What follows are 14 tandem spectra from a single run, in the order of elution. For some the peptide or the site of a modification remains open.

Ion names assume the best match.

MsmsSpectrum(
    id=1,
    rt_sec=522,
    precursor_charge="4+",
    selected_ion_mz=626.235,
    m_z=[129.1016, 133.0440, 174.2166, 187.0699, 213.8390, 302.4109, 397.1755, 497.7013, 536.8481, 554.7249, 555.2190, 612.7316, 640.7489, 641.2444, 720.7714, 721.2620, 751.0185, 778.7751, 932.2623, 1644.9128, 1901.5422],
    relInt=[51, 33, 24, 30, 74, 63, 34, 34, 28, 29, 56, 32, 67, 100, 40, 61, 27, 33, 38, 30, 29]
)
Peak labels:
- 641.2444: y11++
- 721.2620: y12++
- 555.2190: y9++
- 497.7013: y8++
- 133.0440: imm. C(cam)
- 778.7751: y13++
- 612.7316: y10++
Potential peptides:
1) KLEC[+57.0215]N[+0.9840]GENDC[+57.0215]GDN[+0.9840]SDERDC[+57.0215]GR (70%)
2) KLEC[+57.0215]NGEN[+0.9840]DC[+57.0215]GDN[+0.9840]SDERDC[+57.0215]GR (15%)

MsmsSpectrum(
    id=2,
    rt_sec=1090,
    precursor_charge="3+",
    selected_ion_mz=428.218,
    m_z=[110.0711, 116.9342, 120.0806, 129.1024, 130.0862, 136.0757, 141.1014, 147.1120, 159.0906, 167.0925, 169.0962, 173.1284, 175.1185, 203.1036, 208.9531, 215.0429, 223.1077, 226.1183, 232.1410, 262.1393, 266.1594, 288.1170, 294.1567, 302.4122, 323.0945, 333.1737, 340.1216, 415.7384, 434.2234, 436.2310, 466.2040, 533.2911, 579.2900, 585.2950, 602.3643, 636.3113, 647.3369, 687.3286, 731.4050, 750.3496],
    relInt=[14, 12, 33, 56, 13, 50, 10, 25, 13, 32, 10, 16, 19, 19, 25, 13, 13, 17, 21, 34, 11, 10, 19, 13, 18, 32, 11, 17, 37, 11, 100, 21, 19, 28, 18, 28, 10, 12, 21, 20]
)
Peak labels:
- 466.2040: b4
- 129.1024: y1-H2O
- 434.2234: y4
- 262.1393: y2
- 167.0925: y3++
- 333.1737: y3
- 636.3113: b6
- 147.1120: y1
- 533.2911: y5
- 750.3496: b7
- 579.2900: b5
- 294.1567: b2
- 110.0711: imm. H
- 130.0862: y1-NH3
- 687.3286: y7-NH3
- 266.1594: a2
- 288.1170: internal TAD
- 647.3369: y6
Potential peptides:
1) H[+57.0215]VGDLGNVTADK (60%)
2) [+57.0215]-HVGDLGNVTADK (10%)

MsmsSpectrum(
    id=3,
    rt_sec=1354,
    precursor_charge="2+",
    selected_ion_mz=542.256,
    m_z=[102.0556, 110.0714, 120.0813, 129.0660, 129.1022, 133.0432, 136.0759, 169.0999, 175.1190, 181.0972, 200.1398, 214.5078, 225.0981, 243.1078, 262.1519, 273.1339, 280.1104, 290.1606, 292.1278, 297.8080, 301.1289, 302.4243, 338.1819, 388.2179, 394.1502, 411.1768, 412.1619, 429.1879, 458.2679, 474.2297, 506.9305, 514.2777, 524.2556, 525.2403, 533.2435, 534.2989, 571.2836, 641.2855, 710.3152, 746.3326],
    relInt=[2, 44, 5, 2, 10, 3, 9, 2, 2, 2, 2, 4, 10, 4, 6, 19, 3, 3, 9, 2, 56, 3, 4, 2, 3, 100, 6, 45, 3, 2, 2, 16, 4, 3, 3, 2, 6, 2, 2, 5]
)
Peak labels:
- 110.0714: imm. H
- 225.0981: b2
- 746.3326: y6
- 120.0813: imm. F
- 243.1078: y2
- 338.1819: b3
- 533.2435: p-H2O++
- 133.0432: imm. C(cam)
- 534.2989: b5
Potential peptides:
1) HSIPVFC[+57.0215]HS (25%)

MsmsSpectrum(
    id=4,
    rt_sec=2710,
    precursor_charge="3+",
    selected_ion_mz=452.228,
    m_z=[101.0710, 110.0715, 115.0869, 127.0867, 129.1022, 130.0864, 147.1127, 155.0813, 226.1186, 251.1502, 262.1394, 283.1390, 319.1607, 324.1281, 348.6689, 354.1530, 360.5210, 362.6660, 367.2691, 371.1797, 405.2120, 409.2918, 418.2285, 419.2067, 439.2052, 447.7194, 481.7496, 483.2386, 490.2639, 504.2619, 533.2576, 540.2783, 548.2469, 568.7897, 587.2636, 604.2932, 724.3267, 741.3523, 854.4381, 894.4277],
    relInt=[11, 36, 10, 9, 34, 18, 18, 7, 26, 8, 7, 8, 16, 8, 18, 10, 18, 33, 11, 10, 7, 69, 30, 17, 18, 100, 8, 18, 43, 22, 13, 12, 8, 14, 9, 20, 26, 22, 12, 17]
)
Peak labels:
- 129.1022: y1-H2O
- 604.2932: y10++
- 147.1127: y1
- 130.0864: y1-NH3
- 568.7897: y9++
Potential peptides:
1) FADRSLLEM[+15.9949]EK (40%)

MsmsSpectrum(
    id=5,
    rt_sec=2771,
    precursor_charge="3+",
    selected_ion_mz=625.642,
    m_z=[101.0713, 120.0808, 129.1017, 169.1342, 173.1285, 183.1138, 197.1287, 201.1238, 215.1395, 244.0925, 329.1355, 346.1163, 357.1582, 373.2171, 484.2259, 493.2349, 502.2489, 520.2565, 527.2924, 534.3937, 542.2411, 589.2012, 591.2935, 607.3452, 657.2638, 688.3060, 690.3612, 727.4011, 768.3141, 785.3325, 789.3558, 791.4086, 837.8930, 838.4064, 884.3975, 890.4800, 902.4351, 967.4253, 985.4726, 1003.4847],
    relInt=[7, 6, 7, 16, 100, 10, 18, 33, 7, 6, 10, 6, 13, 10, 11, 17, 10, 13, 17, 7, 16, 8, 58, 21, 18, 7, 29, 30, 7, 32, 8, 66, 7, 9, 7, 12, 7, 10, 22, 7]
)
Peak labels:
- 173.1285: a2
- 791.4086: y7
- 591.2935: y5
- 201.1238: b2
- 690.3612: y6
- 197.1287: internal PV
- 657.2638: internal PVC[+57.0215]GQD
- 527.2924: y5-CH4SO
- 542.2411: internal PVC[+57.0215]GQ
- 169.1342: internal PV-CO
- 357.1582: internal PVC[+57.0215]
- 520.2565: y4
- 890.4800: y8
- 967.4253: b9-H2O
- 373.2171: y3
- 502.2489: y4-H2O
- 183.1138: b2-H2O
- 101.0713: imm. Q
- 346.1163: internal C[+57.0215]GQ
- 244.0925: internal QD
Potential peptides:
1) SIPVC[+57.0215]GQDQVTVAM[+15.9949]TPR (90%)
Backbone bonds with an ion: 7 of 16
Stretches of unproven order: S1-I2, P3-Q9, T15-R17

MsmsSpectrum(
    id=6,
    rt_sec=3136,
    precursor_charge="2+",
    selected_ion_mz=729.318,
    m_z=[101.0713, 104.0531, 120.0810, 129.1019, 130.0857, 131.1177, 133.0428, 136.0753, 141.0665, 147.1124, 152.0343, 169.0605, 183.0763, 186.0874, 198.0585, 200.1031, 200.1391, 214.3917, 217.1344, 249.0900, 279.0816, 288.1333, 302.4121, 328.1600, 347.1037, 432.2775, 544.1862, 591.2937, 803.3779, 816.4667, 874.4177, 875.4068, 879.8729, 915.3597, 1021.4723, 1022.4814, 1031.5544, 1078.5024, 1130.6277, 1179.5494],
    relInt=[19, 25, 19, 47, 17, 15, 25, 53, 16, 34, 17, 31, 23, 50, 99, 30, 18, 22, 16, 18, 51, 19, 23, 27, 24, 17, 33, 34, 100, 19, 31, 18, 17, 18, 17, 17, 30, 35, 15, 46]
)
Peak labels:
- 803.3779: y7
- 279.0816: b2
- 129.1019: y1-H2O
- 1179.5494: y11
- 1078.5024: y10
- 591.2937: y5
- 147.1124: y1
- 544.1862: internal PDTDD
- 874.4177: y8
- 104.0531: imm. M
- 120.0810: imm. F
- 1022.4814: y9 isotope
- 1021.4723: y9
- 130.0857: y1-NH3
Potential peptides:
1) MM[+15.9949]TGFAPDTDDLK (65%)
2) M[+15.9949]MTGFAPDTDDLK (30%)

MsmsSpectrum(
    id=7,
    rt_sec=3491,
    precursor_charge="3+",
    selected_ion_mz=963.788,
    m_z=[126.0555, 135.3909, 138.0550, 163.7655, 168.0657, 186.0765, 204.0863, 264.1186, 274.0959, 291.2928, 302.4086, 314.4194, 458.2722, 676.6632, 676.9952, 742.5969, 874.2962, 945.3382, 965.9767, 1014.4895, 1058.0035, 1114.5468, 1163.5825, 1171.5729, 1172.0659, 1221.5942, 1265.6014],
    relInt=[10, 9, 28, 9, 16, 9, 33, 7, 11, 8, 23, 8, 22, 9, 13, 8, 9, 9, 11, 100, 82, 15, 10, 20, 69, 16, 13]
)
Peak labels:
- 1014.4895: y17++
- 1058.0035: y18++
- 1172.0659: y20++
- 1221.5942: y21++
- 1114.5468: y19++
Potential peptides:
1) SEGSSVN[+0.9840]LSPPLEQC[+57.0215]VPDRGQQYQGR (85%)
Backbone bonds with an ion: 5 of 25
Stretches of unproven order: S1-S5, P10-R26

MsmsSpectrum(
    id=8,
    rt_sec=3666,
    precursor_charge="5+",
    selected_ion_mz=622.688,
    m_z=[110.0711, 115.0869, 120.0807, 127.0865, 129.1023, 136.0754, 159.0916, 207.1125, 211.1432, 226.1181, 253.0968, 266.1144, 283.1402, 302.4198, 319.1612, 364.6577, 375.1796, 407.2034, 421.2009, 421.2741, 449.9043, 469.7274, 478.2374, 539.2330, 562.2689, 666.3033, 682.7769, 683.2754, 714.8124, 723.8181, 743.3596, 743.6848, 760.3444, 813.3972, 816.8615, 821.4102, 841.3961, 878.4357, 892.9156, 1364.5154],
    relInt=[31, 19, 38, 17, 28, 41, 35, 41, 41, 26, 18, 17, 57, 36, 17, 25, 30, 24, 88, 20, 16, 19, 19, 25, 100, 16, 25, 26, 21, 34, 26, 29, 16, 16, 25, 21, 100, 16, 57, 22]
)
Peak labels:
- 841.3961: b8
- 562.2689: b11++
- 421.2009: b8++
- 283.1402: internal PQG
- 120.0807: imm. F
- 110.0711: imm. H
- 375.1796: b11+++
- 364.6577: b7++
- 469.7274: b9++
- 253.0968: b2
- 813.3972: a8
Potential peptides:
1) DHSHGPPLPQGPPPLLPMSC[+57.0215]SSC[+57.0215]QHATFG (60%)

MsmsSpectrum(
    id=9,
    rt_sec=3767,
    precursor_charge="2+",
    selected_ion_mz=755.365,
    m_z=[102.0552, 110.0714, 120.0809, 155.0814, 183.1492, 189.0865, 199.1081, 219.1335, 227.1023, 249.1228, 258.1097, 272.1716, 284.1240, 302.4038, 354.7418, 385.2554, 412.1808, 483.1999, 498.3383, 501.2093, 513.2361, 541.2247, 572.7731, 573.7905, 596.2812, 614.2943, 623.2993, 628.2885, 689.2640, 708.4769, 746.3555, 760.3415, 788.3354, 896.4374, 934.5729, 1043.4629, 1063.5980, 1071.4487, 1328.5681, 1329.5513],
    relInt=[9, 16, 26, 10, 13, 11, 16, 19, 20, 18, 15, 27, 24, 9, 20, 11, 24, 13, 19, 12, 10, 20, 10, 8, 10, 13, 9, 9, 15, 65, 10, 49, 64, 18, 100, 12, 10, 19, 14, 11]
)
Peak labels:
- 120.0809: imm. F
- 219.1335: y2
- 896.4374: y8
- 249.1228: a2
- 110.0714: imm. H
- 483.1999: b4-H2O
- 614.2943: b5
- 501.2093: b4
- 1043.4629: b9
- 513.2361: b9-H2O++
- 746.3555: p-H2O++
- 596.2812: b5-H2O
- 102.0552: a1
- 573.7905: y10++
Potential peptides:
1) EFSHLGKEDFTSL (90%)
Backbone bonds with an ion: 5 of 12
Stretches of unproven order: E1-S3, G6-D9, F10-T11, S12-L13

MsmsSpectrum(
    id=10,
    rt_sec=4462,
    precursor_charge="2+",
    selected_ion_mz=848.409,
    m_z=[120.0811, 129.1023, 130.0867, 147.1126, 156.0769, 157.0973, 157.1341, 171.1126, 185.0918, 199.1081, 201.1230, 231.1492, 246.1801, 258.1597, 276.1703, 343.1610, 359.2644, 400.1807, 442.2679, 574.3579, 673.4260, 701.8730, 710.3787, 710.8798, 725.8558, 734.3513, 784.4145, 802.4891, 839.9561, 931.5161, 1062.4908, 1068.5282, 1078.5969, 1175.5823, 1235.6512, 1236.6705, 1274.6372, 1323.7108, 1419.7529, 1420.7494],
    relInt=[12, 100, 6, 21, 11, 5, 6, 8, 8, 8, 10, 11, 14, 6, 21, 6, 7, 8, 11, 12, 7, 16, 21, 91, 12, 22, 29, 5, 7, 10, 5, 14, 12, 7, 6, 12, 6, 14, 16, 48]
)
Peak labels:
- 734.3513: y13++
- 1068.5282: y9
- 156.0769: y1
- 201.1230: a2
Potential peptides:
1) DIPTNSPELEETLTH (60%)

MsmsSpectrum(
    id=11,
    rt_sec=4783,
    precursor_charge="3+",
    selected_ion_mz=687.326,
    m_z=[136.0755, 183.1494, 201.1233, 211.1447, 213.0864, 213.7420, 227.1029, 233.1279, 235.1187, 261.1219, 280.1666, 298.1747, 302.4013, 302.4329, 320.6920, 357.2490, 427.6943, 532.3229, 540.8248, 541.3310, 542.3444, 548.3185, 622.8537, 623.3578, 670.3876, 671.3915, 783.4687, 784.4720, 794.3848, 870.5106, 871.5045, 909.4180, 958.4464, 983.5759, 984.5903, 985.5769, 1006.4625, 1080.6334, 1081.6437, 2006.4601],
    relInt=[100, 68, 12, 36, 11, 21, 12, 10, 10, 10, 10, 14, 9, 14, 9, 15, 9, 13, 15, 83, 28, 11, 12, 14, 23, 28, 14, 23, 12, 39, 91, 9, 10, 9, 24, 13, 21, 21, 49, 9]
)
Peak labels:
- 136.0755: imm. Y
- 1006.4625: y8
- 794.3848: y6
- 548.3185: y4
- 235.1187: b2
- 427.6943: b7++
- 909.4180: y7
Potential peptides:
1) PHVFM[+15.9949]PEVTPDMDYLPR (85%)
Backbone bonds with an ion: 6 of 16
Stretches of unproven order: P1-H2, V3-E7, V8-T9, M12-D13, Y14-R17

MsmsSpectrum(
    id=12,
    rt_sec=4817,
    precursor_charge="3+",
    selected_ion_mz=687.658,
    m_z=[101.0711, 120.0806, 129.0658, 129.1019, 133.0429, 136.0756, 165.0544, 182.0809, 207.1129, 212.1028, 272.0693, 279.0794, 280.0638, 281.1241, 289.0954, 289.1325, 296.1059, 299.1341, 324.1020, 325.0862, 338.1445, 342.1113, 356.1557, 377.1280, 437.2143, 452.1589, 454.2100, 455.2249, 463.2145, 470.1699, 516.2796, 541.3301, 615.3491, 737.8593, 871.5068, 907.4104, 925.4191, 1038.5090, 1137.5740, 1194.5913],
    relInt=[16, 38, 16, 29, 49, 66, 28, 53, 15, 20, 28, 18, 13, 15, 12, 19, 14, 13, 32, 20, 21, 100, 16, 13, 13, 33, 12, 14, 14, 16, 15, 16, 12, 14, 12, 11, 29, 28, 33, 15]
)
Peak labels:
- 342.1113: y2
- 136.0756: imm. Y
- 182.0809: y1
- 133.0429: imm. C(cam)
- 120.0806: imm. F
- 452.1589: y3-H2O
- 1137.5740: b10
- 324.1020: y2-H2O
- 925.4191: b8
- 1038.5090: b9
- 212.1028: internal PN
- 289.1325: internal C[+57.0215]K
- 101.0711: imm. Q
- 356.1557: internal GPNS
- 470.1699: y3
- 516.2796: internal PGFTI
- 1194.5913: b11
- 281.1241: internal PNS-H2O
- 207.1129: a2
- 737.8593: b14-H2O++
- 463.2145: b8++
- 299.1341: internal PNS
- 377.1280: b3-H2O
- 454.2100: b8-H2O++
- 289.0954: internal QC[+57.0215]
- 615.3491: internal PGFTIV
- 907.4104: b8-H2O
Potential peptides:
1) FSC[+57.0215]KPGFTIVGPNSVQC[+57.0215]Y (90%)
Backbone bonds with an ion: 7 of 17
Stretches of unproven order: F1-T8, P12-V15

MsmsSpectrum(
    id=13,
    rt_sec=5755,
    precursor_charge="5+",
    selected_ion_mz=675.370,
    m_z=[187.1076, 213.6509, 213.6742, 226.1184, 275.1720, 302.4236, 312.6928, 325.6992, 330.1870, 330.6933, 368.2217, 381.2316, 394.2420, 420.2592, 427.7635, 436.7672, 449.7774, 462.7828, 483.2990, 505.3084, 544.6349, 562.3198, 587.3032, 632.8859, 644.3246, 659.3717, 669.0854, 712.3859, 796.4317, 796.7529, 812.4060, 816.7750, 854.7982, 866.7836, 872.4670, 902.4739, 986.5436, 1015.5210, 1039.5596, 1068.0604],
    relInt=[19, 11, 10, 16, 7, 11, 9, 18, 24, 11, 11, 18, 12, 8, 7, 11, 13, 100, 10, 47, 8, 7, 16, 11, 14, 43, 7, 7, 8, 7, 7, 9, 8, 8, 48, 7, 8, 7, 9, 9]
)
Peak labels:
- 872.4670: b23+++
- 659.3717: y6
- 330.1870: y6++
- 587.3032: b5
- 816.7750: y22+++
- 1068.0604: y19++
- 796.4317: b21+++
- 986.5436: y9
- 812.4060: b7
- 562.3198: y5
- 712.3859: y19+++
- 275.1720: y2
- 902.4739: y16++
Potential peptides:
1) KTDELPQLVTLPHPNLH[+57.0215]GPEILDVPSTVQK (15%)
2) KTDELPQLVTLPH[+57.0215]PNLHGPEILDVPSTVQK (10%)

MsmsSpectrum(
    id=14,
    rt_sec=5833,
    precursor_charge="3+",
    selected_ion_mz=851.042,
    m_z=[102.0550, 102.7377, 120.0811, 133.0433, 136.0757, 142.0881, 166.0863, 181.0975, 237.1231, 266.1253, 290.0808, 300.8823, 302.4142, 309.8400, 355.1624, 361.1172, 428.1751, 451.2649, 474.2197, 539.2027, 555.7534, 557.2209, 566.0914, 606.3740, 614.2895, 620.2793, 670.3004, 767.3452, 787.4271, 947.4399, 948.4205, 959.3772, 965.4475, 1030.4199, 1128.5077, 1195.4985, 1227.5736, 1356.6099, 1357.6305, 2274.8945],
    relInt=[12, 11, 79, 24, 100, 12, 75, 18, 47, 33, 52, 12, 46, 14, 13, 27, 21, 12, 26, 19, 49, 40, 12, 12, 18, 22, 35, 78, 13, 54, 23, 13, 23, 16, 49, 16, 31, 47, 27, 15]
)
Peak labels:
- 136.0757: imm. Y
- 120.0811: imm. F
- 767.3452: b6
- 166.0863: y1
- 947.4399: b8-H2O
- 290.0808: internal C[+57.0215]E
- 555.7534: b9-H2O++
- 1128.5077: b9
- 1356.6099: b11
- 237.1231: y2
- 557.2209: internal PTNDE
- 670.3004: b11-NH3++
- 266.1253: b2
- 1227.5736: b10
- 361.1172: internal C[+57.0215]EA
- 474.2197: b8-H2O++
- 133.0433: imm. C(cam)
- 948.4205: b8-NH3
- 965.4475: b8
- 620.2793: b5
- 428.1751: internal PTND
- 614.2895: b10++
- 1195.4985: y10
- 355.1624: internal PQE
- 102.0550: imm. E
Potential peptides:
1) HQPQEFPTYVEPTNDEIC[+57.0215]EAF (90%)
Backbone bonds with an ion: 9 of 20
Stretches of unproven order: H1-Q2, P3-E5, P7-T8, P12-E19

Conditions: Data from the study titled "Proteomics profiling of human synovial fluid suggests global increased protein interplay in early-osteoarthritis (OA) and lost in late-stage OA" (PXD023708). The sample was taken from Homo sapiens. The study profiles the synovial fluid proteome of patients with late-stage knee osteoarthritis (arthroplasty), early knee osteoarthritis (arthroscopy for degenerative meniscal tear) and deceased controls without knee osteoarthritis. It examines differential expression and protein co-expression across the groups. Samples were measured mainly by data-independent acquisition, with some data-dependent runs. The sample: material: synovial fluid; clinical group: knee osteoarthritis. Proteins were proteolysed with trypsin. MS/MS on Q Exactive HF-X, fragmentation by HCD.